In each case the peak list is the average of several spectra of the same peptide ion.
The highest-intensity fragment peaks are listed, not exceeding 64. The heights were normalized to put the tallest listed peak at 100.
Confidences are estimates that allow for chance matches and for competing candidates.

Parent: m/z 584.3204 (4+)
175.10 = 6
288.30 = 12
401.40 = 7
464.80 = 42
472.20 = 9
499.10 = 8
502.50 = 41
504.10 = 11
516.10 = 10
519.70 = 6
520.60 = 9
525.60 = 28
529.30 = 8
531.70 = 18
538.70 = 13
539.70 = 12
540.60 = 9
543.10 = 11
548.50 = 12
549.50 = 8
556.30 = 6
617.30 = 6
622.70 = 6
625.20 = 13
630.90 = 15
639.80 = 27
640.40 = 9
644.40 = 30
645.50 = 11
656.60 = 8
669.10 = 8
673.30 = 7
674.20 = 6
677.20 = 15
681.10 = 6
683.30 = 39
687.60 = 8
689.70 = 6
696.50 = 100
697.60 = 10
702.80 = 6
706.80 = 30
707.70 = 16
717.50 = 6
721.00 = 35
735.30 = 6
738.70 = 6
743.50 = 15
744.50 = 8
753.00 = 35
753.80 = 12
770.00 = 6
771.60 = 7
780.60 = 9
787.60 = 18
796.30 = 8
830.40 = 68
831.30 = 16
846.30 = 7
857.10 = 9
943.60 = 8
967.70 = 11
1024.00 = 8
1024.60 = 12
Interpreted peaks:
175.10	y1 +R
288.30	y2 +L
401.40	y3 +I
529.30	y4 +Q
644.40	y5 +D
743.50	y6 +V
830.40	y7 +S
943.60	y8 +I
857.10	y16++
504.10	b9++
696.50	b13++
464.80	b13+++
753.00	b14++ +I
502.50	b14+++
531.70	b15+++ +S
846.30	b16++ +V
967.70	b18++ +DQ
1024.00	b19++ +I
683.30	b19+++
721.00	b20+++ +L
630.90	b12-H2O++
687.60	b13-H2O++
787.60	b15-H2O++
645.50	y5 M+1
744.50	y6 M+1
831.30	y7 M+1
Best match: HM[+15.9949]LHSATVIASNLISVDQILR (confidence 99%)
PTMs: oxidation on M2; Elemental formula: C101H172N30O31S; Calculated mass: 2333.2526 Da

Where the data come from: The sample was sourced from Schizosaccharomyces pombe. Fragmentation mode: CID. Fragment m/z values are accurate only to about 0.5.